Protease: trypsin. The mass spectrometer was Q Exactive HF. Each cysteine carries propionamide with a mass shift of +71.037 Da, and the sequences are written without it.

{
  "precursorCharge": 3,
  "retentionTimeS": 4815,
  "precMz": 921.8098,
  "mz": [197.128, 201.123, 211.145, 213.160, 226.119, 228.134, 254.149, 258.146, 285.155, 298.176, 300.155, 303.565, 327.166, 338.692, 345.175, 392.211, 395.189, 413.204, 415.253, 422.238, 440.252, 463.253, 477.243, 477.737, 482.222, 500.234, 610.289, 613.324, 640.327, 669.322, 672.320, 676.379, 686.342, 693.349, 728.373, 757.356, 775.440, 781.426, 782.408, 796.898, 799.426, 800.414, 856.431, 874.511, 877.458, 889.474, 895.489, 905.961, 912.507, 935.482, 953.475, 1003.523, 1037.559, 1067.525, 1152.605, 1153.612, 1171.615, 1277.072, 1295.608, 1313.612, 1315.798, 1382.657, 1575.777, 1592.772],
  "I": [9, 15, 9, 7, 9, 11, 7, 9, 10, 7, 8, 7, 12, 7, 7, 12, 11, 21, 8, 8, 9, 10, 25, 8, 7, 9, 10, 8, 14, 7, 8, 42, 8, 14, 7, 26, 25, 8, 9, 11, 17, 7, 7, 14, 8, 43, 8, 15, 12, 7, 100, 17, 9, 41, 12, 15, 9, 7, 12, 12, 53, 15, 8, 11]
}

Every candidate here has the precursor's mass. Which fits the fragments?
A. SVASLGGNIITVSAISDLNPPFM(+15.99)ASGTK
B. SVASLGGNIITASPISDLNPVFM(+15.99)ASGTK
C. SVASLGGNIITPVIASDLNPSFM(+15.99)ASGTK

B, SVASLGGNIITASPISDLNPVFM(+15.99)ASGTK. Matched b and y ions stand at 9 for A, 18 for B and 9 for C.

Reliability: 99%
Matched peaks: {"392.211": "y4", "463.253": "y5 +A", "610.289": "y6 +M(+15.99)", "757.356": "y7 +F", "856.431": "y8 +V", "953.475": "y9 +P", "477.243": "y9 2+", "1067.525": "y10 +N", "1295.608": "y12 +DL", "1382.657": "y13 +S", "1592.772": "y15 +PI", "796.898": "y15 2+", "258.146": "b3 +SVA", "345.175": "b4 +S", "686.342": "b8", "799.426": "b9 +I", "912.507": "b10 +I", "1171.615": "b13 +TAS", "693.349": "y7-CH4SO", "889.474": "y9-CH4SO", "935.482": "y9-H2O", "1003.523": "y10-CH4SO", "1575.777": "y15-NH3", "327.166": "b4-H2O", "440.252": "b5-H2O", "669.322": "b8-NH3", "781.426": "b9-H2O", "782.408": "b9-NH3", "895.489": "b10-NH3", "1153.612": "b13-H2O", "197.128": "internal PV", "201.123": "internal SL", "211.145": "internal PI", "228.134": "internal NI", "285.155": "internal GNI", "298.176": "internal SPI", "413.204": "internal PISD", "640.327": "internal PISDLN"}